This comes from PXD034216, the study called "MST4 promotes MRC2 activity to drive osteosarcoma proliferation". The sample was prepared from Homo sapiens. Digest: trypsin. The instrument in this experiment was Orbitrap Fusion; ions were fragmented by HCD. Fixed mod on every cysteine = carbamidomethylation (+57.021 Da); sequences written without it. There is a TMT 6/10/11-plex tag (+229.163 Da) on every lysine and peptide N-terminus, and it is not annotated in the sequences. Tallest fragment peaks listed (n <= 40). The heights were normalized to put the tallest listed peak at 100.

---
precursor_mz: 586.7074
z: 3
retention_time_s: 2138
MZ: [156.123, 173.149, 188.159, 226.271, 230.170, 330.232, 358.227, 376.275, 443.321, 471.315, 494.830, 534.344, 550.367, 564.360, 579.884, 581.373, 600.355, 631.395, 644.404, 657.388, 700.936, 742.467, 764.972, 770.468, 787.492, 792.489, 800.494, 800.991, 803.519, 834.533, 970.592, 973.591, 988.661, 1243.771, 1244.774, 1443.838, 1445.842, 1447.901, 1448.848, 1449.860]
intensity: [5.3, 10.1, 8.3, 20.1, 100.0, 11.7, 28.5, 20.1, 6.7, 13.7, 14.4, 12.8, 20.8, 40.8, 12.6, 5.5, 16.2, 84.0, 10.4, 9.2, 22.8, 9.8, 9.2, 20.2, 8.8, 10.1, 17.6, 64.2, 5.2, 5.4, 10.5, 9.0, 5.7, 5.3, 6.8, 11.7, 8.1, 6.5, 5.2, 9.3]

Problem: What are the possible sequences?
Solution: QLEGLKPGTK (confidence 99%)

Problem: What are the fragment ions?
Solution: y1 +K (376.275), y3 +GT (534.344), y4 +P (631.395), y5 +K (988.661), y5++ (494.830), y7++ +GL (579.884), y8++ +E (644.404), y9++ +L (700.936), b1 +Q (358.227), b2 +L (471.315), b3 +E (600.355), b5 +GL (770.468), b6++ +K (564.360), a1 (330.232), a2 (443.321), a5 (742.467), cleaved tag (230.170)

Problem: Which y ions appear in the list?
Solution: y1, y3, y4, y5, y7, y8 and y9.

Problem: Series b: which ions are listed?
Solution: b1, b2, b3, b5 and b6.

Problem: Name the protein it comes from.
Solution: Pogo transposable element with ZNF domain (POGZ, Q7Z3K3), residues 678 to 687.